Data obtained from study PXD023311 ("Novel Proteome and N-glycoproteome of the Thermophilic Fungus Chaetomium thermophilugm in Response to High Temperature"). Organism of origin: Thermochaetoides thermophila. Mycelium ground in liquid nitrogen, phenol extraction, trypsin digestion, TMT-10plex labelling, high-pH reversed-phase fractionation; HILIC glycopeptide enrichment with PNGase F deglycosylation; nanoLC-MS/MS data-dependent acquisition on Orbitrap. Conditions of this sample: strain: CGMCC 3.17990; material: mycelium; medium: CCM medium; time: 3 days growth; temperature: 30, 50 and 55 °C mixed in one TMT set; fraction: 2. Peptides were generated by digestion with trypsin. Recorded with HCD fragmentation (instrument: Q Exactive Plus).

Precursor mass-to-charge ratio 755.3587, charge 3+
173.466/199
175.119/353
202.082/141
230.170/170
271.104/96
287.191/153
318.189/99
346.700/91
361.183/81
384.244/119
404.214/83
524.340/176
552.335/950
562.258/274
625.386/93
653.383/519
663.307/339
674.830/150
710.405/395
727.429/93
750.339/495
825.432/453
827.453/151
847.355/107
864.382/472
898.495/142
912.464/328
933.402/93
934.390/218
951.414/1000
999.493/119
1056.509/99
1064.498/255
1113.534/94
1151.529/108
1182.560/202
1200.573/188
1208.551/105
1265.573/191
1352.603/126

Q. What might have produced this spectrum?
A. (+229.16)-GPPATGN(+0.98)SSGGSLSNSTSNADR, firm, 99%

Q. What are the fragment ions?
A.
m/z 175.119: y1
m/z 202.082: int. SN
m/z 230.170: whole tag
m/z 287.191: b1
m/z 361.183: y3
m/z 384.244: b2
m/z 524.340: a4
m/z 552.335: b4
m/z 562.258: y5
m/z 625.386: a5
m/z 653.383: b5
m/z 663.307: y6
m/z 710.405: b6
m/z 750.339: y7
m/z 825.432: b7
m/z 847.355: y8-NH3
m/z 864.382: y8
m/z 912.464: b8
m/z 933.402: y9-H2O
m/z 934.390: y9-NH3
m/z 951.414: y9
m/z 999.493: b9
m/z 1056.509: b10
m/z 1064.498: y10
m/z 1113.534: b11
m/z 1151.529: y11
m/z 1182.560: b12-H2O
m/z 1200.573: b12
m/z 1208.551: y12
m/z 1265.573: y13
m/z 1352.603: y14

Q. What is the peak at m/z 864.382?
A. The ion observed at m/z 864.382 is y8. It represents the last 8 residues (NSTSNADR), charge 1+.

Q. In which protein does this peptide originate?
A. Uncharacterized protein (CTHT_0030620, G0S442, Chaetomium thermophilum), residues 119 to 140.